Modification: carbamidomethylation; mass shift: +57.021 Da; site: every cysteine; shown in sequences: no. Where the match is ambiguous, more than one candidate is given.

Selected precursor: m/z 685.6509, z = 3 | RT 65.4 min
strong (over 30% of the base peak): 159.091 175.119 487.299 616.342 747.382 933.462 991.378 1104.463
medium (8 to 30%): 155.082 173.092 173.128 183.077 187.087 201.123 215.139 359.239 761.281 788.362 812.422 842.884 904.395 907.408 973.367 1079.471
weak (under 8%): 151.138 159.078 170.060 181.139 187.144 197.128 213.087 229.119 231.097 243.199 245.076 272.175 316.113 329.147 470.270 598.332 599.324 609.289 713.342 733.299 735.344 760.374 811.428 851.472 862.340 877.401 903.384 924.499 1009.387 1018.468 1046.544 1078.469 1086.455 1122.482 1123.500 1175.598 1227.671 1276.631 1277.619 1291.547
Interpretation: EADYYHTELWMEQALR (near certain)
Mods: none | Monoisotopic mass: 2053.9204 Da | Error: +5.1 ppm | Bond coverage: 10 of 15 | Species: Homo sapiens | Observed mass: 2053.931 Da
Peak labels:
159.091: Imm-W
173.092: a2
175.119: y1
183.077: b2-H2O
213.087: internal TE-H2O
231.097: internal TE
316.113: b3
329.147: internal EQA
359.239: y3
470.270: y4-NH3
487.299: y4
598.332: y5-H2O
616.342: y5
747.382: y6
761.281: b6-H2O
862.340: b7-H2O
933.462: y7
991.378: b8-H2O
1009.387: b8
1046.544: y8
1104.463: b9-H2O
1122.482: b9
1175.598: y9
1276.631: y10

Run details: Taxonomy: Homo sapiens. Conditions of this sample: strain: HCA2-hTert; material: primary fibroblasts; genotype: wild type; treatment: heavy SILAC labeling (13C6 Arg, 13C6 Lys); time: 4 days of labeling; medium: SILAC MEM with 15% dialyzed FBS; setting: confluent quiescent culture; fraction: 4. Tandem mass spectra were obtained by HCD.